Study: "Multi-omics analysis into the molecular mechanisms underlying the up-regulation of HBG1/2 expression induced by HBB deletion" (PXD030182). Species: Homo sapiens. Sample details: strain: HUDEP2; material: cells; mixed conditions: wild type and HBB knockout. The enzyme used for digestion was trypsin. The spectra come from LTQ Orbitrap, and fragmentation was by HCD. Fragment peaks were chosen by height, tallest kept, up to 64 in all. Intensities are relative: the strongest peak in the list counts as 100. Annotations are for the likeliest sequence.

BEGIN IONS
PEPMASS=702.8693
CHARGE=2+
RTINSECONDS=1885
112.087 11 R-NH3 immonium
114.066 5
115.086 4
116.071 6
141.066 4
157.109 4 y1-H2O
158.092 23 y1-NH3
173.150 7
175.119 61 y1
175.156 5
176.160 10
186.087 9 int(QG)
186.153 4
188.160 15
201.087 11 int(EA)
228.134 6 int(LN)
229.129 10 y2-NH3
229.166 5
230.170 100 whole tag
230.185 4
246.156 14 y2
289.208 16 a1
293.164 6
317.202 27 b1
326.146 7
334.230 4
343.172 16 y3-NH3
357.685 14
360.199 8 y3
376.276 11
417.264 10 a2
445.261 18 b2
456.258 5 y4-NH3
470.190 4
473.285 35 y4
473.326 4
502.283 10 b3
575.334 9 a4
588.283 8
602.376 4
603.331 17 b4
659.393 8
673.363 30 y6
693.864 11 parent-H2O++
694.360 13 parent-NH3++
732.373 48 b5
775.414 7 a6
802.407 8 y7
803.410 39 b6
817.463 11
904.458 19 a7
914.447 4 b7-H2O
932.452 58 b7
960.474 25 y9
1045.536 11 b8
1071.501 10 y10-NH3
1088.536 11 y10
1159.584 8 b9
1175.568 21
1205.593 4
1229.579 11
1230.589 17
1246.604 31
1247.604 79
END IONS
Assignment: (+229.16)-SQGTEAELNAR, probability 99%
Elemental formula: C54[13C]4H98N17[15N]O22
Theoretical neutral mass: 1403.7208 Da
Precursor error: +2.3 ppm
Bonds covered: 10 of 10
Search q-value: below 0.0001
From protein: Ankyrin repeat and LEM domain-containing protein 1 (ANKLE1, Q8NAG6)
Species: Homo sapiens
Precursor neutral mass: 1403.724 Da